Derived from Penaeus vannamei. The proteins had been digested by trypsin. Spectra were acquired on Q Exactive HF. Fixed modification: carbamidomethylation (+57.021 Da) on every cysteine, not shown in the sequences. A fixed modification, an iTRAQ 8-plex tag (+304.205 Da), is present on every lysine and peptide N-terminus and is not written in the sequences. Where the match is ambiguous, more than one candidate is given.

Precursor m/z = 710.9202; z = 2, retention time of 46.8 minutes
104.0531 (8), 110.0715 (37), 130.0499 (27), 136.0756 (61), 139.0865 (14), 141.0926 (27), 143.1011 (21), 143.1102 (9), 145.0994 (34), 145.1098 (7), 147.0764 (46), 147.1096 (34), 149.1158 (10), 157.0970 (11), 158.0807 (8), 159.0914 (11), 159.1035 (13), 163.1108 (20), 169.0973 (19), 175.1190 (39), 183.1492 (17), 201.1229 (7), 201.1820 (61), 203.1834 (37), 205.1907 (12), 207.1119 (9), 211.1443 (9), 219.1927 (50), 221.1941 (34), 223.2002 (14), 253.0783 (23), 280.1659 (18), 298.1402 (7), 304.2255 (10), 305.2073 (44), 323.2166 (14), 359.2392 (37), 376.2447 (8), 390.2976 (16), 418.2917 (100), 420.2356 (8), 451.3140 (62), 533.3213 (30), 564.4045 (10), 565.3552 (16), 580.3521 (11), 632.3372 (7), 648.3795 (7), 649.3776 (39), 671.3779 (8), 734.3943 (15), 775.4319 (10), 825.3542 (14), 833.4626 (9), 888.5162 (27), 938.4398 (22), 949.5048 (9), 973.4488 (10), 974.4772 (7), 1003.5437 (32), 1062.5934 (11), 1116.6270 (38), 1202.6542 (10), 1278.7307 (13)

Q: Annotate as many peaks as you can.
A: 175.1190 [y1], 359.2392 [y3], 775.4319 [y7], 888.5162 [y8], 1003.5437 [y9], 418.2917 [b1], 533.3213 [b2], 1062.5934 [b7], 390.2976 [a1]

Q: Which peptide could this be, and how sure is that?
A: IDITVTDALR
Conf.: confident, 98%